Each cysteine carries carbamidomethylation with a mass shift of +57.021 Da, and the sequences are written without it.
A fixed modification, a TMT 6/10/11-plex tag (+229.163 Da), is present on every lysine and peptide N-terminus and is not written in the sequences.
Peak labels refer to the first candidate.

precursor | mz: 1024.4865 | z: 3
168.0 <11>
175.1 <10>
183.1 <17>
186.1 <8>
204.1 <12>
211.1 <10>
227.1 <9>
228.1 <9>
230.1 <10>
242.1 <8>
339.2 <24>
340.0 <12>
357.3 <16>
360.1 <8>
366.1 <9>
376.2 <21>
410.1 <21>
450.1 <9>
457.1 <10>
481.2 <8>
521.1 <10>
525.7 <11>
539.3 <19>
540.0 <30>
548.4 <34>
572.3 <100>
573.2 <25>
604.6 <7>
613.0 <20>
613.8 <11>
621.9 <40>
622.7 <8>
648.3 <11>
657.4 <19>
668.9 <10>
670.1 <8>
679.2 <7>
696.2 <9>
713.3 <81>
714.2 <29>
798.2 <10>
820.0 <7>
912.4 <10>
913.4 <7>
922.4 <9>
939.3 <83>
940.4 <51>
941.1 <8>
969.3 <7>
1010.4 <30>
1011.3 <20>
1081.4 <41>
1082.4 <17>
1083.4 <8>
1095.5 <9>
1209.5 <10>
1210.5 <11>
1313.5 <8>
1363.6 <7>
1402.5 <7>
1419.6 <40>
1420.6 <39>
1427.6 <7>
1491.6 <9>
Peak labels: y1 at 175.1, y7^2+ at 357.3, y3 at 360.1, b2 at 457.1, b3 at 572.3, b3 13C at 573.2, b11-H3PO4^2+ at 657.4, y7-NH3 at 696.2, y7 at 713.3, y7 13C at 714.2, b5 at 798.2, b6 at 912.4, b6 13C at 913.4, y9-NH3 at 922.4, y9 at 939.3, y9 13C at 940.4, b7 at 969.3, y10 at 1010.4, y10 13C at 1011.3, y11 at 1081.4, y11 13C at 1082.4, b9-H3PO4 at 1095.5, y12 at 1209.5, b11-H3PO4 at 1313.5, y14-NH3 at 1402.5, y14 at 1419.6, y14 13C at 1420.6
Peptide: NLDPENGS[+79.9663]GM[+15.9949]ALQPLQAAPEPGAQGQR
Confidence: near certain
Chemical formula: C122[13C]4H205N37[15N]O47PS
Calculated monoisotopic mass: 3070.4382 Da
Precursor mass error: -0.2 ppm
Residues the ladder does not order: N1-L2, P4-E5, S8-Q13, P14-L15, P19-E20, P21-Q24, G25-Q26

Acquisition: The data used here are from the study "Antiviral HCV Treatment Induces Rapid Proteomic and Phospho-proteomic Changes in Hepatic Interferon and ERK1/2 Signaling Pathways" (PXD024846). The sample originates from Homo sapiens. Sample conditions: material: liver biopsy; clinical group: chronic hepatitis C virus infection; treatment: before and after direct-acting antiviral therapy mixed in TMT plex. The experiment used Orbitrap Fusion as its mass spectrometer. Fragment tolerance: 0.5 m/z.